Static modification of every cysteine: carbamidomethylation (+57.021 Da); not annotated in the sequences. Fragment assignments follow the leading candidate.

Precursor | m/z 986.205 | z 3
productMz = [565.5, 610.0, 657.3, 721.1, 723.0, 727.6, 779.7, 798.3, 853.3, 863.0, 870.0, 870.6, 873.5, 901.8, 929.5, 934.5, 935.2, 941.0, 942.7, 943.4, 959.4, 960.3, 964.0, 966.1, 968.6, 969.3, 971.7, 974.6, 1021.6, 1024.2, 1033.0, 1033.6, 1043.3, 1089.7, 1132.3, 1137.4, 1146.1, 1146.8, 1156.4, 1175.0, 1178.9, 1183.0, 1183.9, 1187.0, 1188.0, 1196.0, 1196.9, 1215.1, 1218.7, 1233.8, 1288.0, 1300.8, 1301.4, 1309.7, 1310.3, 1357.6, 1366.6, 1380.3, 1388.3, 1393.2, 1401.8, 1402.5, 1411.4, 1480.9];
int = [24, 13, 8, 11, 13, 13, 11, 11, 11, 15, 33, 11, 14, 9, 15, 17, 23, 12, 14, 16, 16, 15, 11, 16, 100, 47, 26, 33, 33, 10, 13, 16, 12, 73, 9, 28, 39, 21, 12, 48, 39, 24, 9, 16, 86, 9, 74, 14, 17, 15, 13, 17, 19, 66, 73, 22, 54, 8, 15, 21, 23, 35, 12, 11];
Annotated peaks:
565.5,y5
1021.6,y9
1233.8,y11
870.0,y15^2+
934.5,y16^2+
943.4,y24^3+
873.5,b7
974.6,b8
1218.7,b10
610.0,b10^2+
723.0,b12^2+
968.6,b16^2+
1033.0,b17^2+
1146.1,b19^2+
1196.9,b20^2+
1309.7,b22^2+
1366.6,b23^2+
1401.8,b24^2+
727.6,b6-NH3
1024.2,b17-H2O^2+
1137.4,b19-H2O^2+
1188.0,b20-H2O^2+
1300.8,b22-H2O^2+
779.7,b13^2+ or y7
1089.7,b18^2+ or b9
Peptide call: ETIR(+10.01)HPETDEIIIR(+10.01)PDELITPEIAK(+8.01)
Est. probability: 99%
Chemical formula: C111[13C]18H214N24[15N]10O43; Cleavages seen: 14 of 24; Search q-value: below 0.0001; Residues whose order the peaks leave open: T2-E7, I13-R14, P15-D16, P21-E22

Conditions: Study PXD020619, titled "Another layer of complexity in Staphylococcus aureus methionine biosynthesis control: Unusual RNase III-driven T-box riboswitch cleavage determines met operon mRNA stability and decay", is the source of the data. The sample was obtained from Staphylococcus aureus subsp. aureus str. Newman. Protease used: trypsin. Fragmentation used: CID. MS2 resolution: low (0.5 m/z tolerance).